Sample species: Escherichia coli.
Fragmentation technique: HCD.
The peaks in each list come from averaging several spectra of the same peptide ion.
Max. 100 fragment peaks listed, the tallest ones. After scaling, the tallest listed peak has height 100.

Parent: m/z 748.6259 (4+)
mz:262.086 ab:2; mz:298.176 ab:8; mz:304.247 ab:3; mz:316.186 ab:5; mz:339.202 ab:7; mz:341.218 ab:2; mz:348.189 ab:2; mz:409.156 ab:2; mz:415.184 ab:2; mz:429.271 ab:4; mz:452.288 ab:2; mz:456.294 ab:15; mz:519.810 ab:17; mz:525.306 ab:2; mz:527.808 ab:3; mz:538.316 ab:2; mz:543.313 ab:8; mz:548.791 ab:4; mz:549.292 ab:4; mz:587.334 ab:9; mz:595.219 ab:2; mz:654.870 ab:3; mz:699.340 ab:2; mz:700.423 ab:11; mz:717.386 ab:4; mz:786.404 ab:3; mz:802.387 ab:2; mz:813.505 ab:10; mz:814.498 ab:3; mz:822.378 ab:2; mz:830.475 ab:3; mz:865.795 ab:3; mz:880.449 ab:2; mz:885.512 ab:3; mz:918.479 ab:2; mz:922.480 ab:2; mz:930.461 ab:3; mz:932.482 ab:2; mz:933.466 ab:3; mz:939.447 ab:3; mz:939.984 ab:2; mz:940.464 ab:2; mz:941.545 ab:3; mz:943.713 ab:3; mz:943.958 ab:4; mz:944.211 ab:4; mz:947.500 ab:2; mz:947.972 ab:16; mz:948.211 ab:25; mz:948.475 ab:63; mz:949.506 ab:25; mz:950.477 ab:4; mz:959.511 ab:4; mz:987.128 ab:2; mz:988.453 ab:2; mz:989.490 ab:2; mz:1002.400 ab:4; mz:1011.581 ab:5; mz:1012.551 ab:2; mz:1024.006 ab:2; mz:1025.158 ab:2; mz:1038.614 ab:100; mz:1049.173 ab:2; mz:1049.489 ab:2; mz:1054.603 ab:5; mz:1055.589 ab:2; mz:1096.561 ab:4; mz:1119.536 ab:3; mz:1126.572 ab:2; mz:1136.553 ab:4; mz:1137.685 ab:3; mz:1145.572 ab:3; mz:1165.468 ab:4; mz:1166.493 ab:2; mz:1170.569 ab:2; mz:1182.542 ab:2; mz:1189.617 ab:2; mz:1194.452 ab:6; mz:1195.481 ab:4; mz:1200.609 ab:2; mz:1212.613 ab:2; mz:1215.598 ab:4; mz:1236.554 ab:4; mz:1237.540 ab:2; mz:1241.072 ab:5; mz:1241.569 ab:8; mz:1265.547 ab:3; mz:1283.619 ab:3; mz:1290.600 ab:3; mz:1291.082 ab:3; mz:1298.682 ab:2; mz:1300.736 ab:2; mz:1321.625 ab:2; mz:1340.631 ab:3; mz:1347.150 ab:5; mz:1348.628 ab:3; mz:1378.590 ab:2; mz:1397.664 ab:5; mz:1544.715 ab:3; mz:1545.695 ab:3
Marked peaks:
y4+	456.294
y5+	587.334
y6+	700.423
y7+	813.505
y9+	1038.614
y9++	519.810
y10+	1137.685
y11+	1300.736
y17++	947.972
b8+	950.477
b11+	1283.619
b14+	1544.715
b10-H2O+	1136.553
a8+	922.480
int. GGM[+15.9949]	262.086
int. TTL-H2O	298.176
int. TTL	316.186
int. PQI	339.202
int. LLN	341.218
int. FGGM[+15.9949]	409.156
int. TTLL	429.271
int. PQIL	452.288
y7+ 13C	814.498
b14+ 13C	1545.695
ID: M[+15.9949]TTLLNPYFGEFGGM[+15.9949]YVPQILMPALR
Match probability: 85%
Could also be: none of these (15%)
Formula: C138H211N31O37S3 | Theoretical neutral mass: 2990.4744 Da | Share of listed intensity explained: 42% | Bond coverage: 11 of 25 | Source protein: Tryptophan synthase beta chain (trpB, P0A879) | Residues: 1-26 | Protein's organism: Escherichia coli | Stretches of unproven order: M1-Y8, G10-E11, F12-G14, P18-Q19, P23-R26